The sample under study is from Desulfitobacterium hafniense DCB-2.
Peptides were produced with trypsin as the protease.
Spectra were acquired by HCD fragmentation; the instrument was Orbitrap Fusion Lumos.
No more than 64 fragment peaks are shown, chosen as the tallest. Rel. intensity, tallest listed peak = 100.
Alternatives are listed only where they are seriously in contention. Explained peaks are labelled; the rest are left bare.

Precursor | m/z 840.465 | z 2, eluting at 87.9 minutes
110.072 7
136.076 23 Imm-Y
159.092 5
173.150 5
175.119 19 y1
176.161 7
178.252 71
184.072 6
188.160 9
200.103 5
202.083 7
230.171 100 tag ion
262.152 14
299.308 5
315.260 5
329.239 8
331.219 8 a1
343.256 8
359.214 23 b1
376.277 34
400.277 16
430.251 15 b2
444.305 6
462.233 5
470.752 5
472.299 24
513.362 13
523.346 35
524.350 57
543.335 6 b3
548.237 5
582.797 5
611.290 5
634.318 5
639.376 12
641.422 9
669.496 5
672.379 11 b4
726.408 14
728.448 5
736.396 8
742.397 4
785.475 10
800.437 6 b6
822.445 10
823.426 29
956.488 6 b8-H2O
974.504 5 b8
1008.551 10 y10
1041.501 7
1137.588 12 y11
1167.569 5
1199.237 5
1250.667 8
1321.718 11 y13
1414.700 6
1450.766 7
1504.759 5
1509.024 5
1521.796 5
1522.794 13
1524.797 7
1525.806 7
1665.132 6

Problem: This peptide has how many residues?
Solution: It has 14 residues.

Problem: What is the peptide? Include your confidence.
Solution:
* [TMT6plex]-EALEAGSSYLVVGR	very high

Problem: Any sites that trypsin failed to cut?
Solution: None.